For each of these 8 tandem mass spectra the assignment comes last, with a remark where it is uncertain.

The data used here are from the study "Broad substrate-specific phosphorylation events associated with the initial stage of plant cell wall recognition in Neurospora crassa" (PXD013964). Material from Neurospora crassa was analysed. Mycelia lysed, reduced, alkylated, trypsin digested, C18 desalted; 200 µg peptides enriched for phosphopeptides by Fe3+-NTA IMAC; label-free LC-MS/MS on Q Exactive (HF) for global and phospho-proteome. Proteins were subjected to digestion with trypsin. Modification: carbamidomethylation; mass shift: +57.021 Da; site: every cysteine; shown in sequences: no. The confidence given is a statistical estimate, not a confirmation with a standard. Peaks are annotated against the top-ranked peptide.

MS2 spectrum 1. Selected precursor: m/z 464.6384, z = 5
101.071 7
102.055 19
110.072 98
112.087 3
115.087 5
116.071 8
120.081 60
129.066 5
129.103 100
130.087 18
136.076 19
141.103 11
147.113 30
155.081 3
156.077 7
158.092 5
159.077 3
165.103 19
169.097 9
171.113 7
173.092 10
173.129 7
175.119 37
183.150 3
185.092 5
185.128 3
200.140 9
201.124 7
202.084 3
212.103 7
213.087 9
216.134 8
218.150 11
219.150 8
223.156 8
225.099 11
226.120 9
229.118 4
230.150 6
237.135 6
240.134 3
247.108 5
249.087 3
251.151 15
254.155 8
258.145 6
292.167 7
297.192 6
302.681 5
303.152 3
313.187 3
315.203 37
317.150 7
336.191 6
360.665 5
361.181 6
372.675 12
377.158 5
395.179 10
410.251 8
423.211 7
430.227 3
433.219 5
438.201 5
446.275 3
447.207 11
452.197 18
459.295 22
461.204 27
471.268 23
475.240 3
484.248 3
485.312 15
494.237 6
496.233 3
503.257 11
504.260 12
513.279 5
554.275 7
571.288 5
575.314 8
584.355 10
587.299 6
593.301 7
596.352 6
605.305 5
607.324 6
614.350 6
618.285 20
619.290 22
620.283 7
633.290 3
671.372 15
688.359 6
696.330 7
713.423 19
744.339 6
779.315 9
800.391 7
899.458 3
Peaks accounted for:
mz,ion
147.113,y1 +K
218.150,y2 +A
315.203,y3 +P
607.324,y11^2
251.151,b2 +HL
496.233,b4 +MN
633.290,b5 +H
317.150,b5^2
360.665,b6^2 +S
461.204,b8^2 +SN
129.103,y1-18
130.087,y1-17
200.140,y2-18
201.124,y2-17
297.192,y3-18
395.179,b7-18^2
452.197,b8-18^2
223.156,a2
475.240,internal-SHIH
110.072,immonium H
Possible peptides:
#1 HLMNHSSNLASTSHIHHVPAK isolated at M+1 | very strong, 99%

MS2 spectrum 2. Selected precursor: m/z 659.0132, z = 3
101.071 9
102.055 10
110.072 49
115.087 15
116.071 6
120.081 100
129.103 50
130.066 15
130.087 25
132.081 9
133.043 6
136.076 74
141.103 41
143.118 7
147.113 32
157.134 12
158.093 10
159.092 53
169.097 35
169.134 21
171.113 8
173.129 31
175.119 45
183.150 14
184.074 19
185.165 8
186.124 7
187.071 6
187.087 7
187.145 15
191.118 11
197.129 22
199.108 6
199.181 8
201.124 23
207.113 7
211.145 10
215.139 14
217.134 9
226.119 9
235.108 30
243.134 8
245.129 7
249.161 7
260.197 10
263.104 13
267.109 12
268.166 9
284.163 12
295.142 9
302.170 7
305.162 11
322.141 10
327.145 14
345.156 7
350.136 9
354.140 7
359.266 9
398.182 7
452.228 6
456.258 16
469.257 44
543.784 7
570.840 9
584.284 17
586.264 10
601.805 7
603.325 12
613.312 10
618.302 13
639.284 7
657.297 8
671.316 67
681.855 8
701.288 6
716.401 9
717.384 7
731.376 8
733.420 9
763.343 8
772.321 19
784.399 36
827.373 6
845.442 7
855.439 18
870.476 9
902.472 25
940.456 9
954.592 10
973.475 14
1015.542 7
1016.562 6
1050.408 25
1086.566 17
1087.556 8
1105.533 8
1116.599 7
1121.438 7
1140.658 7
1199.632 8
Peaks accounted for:
mz,ion
147.113,y1 +K
260.197,y2 +L
359.266,y3 +V
733.420,y6 +MKD
870.476,y7 +H
1086.566,y9 +SE
543.784,y9^2
1199.632,y10 +I
681.855,y11^2 +Y
717.384,y12^2 +A
197.129,b2 +VP
268.166,b3 +A
129.103,y1-18
130.087,y1-17
716.401,y6-17
169.134,a2
322.141,internal-SAY
327.145,internal-AWS-18
345.156,internal-AWS
354.140,internal-SEH
102.055,immonium E
110.072,immonium H
136.076,immonium Y
159.092,immonium W
Possible peptides:
#1 VPAWSAYISEHMKDVLK isolated at M+1 | very strong, 98%

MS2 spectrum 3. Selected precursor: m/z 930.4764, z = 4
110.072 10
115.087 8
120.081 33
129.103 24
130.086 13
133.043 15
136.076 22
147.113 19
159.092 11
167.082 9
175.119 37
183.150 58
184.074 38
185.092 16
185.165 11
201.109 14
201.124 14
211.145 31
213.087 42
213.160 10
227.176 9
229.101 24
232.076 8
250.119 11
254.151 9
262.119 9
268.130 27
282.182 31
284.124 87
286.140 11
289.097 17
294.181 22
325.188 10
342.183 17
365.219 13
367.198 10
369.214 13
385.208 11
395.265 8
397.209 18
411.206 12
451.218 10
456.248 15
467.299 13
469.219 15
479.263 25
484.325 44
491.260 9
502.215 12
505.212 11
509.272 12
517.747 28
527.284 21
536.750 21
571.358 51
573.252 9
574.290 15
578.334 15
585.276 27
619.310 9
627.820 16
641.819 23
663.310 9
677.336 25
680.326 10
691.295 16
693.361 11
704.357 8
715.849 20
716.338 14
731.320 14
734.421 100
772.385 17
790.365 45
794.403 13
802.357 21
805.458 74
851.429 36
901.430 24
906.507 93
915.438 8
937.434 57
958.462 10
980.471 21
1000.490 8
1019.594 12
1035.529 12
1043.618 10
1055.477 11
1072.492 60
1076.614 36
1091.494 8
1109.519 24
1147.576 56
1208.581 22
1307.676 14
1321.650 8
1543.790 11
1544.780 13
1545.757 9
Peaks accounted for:
mz,ion
175.119,y1 +R
484.325,y4 +PLV
571.358,y5 +S
734.421,y6 +Y
805.458,y7 +A
906.507,y8 +T
1019.594,y9 +L
1076.614,y10 +G
1307.676,y12 +CA
505.212,b4
691.295,b5 +W
790.365,b6 +V
937.434,b7 +F
469.219,b7^2
517.747,b8^2 +P
1147.576,b9 +I
574.290,b9^2
680.326,b11^2 +PD
715.849,b12^2 +A
772.385,b13^2 +L
1035.529,b19^2
1321.650,b24^2
467.299,y4-17
167.082,internal-PS-18
183.150,internal-PI-28
185.092,internal-PS
185.165,internal-LV-28
201.124,internal-TV
211.145,internal-PI
213.087,internal-PD
213.160,internal-LV
229.101,internal-PM
232.076,internal-CA
268.130,internal-PST-18
282.182,internal-ALP
284.124,internal-PDA
286.140,internal-PST
289.097,internal-CAG
342.183,internal-PML
369.214,internal-ALPS
385.208,internal-PSTV
397.209,internal-IPDA
456.248,internal-PSTVA
502.215,internal-PMLC
527.284,internal-PSTVAA
573.252,internal-PMLCA
110.072,immonium H
120.081,immonium F
133.043,immonium C(cam)
136.076,immonium Y
159.092,immonium W
Possible peptides:
#1 THEHWVFPIPDALPSTVAAPMLCAGLTAYSPLVR isolated at M+1 | very strong, 99%

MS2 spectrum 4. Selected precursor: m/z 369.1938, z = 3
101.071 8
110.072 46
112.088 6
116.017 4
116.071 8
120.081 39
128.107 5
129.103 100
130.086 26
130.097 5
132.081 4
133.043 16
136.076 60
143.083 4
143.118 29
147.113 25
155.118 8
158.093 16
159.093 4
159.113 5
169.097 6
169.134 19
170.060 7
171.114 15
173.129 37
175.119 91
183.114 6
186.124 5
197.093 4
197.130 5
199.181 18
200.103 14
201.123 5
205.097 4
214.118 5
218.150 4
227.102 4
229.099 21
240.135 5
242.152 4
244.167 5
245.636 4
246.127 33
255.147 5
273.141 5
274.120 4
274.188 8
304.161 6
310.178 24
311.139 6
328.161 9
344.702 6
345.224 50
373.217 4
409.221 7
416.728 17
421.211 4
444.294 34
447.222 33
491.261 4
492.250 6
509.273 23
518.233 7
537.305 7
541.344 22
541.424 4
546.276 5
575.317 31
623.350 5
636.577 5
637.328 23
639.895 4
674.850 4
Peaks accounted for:
mz,ion
175.119,y1 +R
304.161,y2 +E
447.222,y3 +E[Methyl]
575.317,y4 +K
344.702,y5^2 +I
373.217,y6^2 +G
416.728,y7^2 +S
274.120,b2 +CL
158.093,y1-17
133.043,a1
246.127,a2
112.088,immonium R-17
Possible peptides:
#1 CLSGIKE[Methyl]ER | strong, 85%
#2 CLSGIKEE[Methyl]R | very weak, 5%
The doubt is over which residue is modified.

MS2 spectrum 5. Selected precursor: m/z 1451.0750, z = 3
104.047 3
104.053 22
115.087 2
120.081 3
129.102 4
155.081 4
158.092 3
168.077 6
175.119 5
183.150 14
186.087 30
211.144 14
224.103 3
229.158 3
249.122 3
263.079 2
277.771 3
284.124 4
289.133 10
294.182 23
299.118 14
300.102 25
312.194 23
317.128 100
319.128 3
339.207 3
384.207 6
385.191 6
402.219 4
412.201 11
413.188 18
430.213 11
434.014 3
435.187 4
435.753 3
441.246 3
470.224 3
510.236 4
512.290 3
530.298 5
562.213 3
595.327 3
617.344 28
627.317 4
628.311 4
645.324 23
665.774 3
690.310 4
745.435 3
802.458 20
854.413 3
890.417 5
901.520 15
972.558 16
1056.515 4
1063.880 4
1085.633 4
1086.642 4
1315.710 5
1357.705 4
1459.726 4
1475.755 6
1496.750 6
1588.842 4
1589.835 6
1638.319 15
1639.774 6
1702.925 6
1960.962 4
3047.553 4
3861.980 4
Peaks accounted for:
mz,ion
175.119,y1 +R
617.344,y5
745.435,y6 +K
802.458,y7 +G
901.520,y8 +V
972.558,y9 +A
1085.633,y10 +L
1475.755,y13 +CTE
1588.842,y14 +L
186.087,b2 +QG
317.128,b3 +M
430.213,b4 +L
168.077,b2-18
299.118,b3-18
300.102,b3-17
412.201,b4-18
413.188,b4-17
510.236,b5-17
1056.515,b10-18
158.092,a2
289.133,a3
183.150,internal-LP-28
211.144,internal-LP
249.122,internal-TF
284.124,internal-ADP
435.187,internal-TFAD
470.224,internal-PEDK
530.298,internal-PLTFA
562.213,internal-PADYD
645.324,internal-PLTFAD
690.310,internal-PADYDK
104.053,immonium M
120.081,immonium F
1086.642,y10+i
1589.835,y14+i
Possible peptides:
#1 QGMLPLTFADPADYDKISPEDKVDILCTELAVGKPITMR isolated at M+3 | strong, 90%

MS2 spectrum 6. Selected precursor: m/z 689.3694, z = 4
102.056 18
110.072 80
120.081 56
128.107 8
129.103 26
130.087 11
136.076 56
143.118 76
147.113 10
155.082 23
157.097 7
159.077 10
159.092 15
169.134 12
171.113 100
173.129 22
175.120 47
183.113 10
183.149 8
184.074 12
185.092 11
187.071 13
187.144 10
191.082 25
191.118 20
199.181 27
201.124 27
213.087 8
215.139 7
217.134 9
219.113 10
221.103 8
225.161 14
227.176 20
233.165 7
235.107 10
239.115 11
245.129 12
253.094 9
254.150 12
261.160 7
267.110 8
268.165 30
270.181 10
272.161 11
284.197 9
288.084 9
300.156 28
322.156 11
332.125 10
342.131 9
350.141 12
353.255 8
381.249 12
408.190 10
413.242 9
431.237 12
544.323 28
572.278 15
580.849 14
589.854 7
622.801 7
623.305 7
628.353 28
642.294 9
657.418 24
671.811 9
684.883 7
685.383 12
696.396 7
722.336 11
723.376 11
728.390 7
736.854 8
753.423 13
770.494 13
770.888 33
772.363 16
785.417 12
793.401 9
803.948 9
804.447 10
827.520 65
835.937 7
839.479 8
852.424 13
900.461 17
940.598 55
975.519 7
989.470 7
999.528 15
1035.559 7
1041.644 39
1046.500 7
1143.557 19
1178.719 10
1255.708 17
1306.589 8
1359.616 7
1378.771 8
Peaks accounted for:
mz,ion
175.120,y1 +R
431.237,y4 +NAA
544.323,y5 +L
770.494,y7 +LL
827.520,y8 +G
940.598,y9 +L
1041.644,y10 +T
1178.719,y11 +H
589.854,y11^2
1378.771,y13 +AE
171.113,b2 +VA
270.181,b3 +V
580.849,y11-18^2
975.519,y18-18^2
143.118,a2
254.150,internal-AVT-18
272.161,internal-AVT
284.197,internal-LGL
300.156,internal-VAE
102.056,immonium E
110.072,immonium H
Possible peptides:
#1 VAVTTGSGLHDHTVAEHTLGLLLNAAR isolated at M+1 | strong, 90%

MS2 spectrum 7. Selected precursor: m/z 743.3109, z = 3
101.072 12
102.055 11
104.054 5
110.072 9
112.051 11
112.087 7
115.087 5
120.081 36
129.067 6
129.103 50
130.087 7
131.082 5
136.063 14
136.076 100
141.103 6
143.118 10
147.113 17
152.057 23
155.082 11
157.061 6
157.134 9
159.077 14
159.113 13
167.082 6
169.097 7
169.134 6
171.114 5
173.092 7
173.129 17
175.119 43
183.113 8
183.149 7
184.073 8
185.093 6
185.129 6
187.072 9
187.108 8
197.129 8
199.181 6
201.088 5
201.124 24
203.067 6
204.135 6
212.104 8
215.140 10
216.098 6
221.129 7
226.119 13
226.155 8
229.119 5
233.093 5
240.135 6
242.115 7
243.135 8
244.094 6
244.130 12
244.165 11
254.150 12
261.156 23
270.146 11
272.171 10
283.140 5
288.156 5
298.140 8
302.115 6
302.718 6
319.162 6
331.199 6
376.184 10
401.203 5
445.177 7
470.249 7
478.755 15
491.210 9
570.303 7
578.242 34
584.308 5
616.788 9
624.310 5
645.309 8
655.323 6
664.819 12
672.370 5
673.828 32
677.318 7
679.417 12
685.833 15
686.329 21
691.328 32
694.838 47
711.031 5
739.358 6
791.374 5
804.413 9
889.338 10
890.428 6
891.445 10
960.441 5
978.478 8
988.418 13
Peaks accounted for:
mz,ion
147.113,y1 +K
261.156,y2 +N
131.082,y2^2
376.184,y3 +D
491.210,y4 +D
578.242,y5 +S
691.328,y6 +I
804.413,y7 +I
891.445,y8 +S
978.478,y9 +S
187.108,b2 +SV
129.103,y1-18
130.087,y1-17
244.130,y2-17
169.097,b2-18
445.177,b8-98^2
988.418,b9-98
159.113,a2
270.146,internal-SSI-18
288.156,internal-SSI
110.072,immonium H
136.076,immonium Y
Possible peptides:
#1 SVS[Phospho]THS[Phospho]LDVYSSIISDDNK isolated at M+1 | very weak, 30%
#2 S[Phospho]VSTHS[Phospho]LDVYSSIISDDNK isolated at M+1 | very weak, 20%
#3 SVST[Phospho]HS[Phospho]LDVYSSIISDDNK isolated at M+1 | very weak, 15%
#4 S[Phospho]VS[Phospho]THSLDVYSSIISDDNK isolated at M+1 | very weak, 15%
The doubt is over which residue is modified.

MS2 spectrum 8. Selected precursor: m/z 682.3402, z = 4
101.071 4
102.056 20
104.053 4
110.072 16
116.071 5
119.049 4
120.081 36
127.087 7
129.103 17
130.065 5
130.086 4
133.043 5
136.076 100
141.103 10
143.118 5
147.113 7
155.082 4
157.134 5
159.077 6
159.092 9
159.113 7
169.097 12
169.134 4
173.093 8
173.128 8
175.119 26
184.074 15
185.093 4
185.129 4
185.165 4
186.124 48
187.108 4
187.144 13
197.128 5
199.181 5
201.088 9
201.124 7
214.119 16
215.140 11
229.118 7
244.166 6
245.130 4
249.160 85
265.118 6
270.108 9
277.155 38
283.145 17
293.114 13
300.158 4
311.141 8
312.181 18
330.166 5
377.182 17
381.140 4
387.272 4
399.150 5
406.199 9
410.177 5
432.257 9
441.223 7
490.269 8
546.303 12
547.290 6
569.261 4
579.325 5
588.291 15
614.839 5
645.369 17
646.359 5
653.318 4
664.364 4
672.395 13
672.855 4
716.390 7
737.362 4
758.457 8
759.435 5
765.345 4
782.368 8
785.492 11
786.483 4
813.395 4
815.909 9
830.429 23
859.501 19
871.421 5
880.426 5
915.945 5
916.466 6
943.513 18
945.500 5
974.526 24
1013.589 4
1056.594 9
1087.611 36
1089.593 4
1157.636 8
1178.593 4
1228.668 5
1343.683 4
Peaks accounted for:
mz,ion
175.119,y1 +R
312.181,y2 +H
441.223,y3 +E
588.291,y4 +F
716.390,y5 +K
830.429,y6 +N
943.513,y7 +I
1056.594,y8 +L
1157.636,y9 +T
579.325,y9^2
1228.668,y10 +A
614.839,y10^2
1343.683,y11 +D
815.909,y14^2 +GTE
880.426,y15^2 +E
915.945,y16^2 +A
214.119,b2 +NV
377.182,b3 +Y
490.269,b4 +L
653.318,b5 +Y
782.368,b6 +E
813.395,y6-17
871.421,y15-18^2
765.345,b6-17
186.124,a2
406.199,internal-LYE
569.261,internal-YLYE
102.056,immonium E
110.072,immonium H
120.081,immonium F
136.076,immonium Y
Possible peptides:
#1 NVYLYEIAEGTEDATLINKFEHR isolated at M+1 | very strong, 99%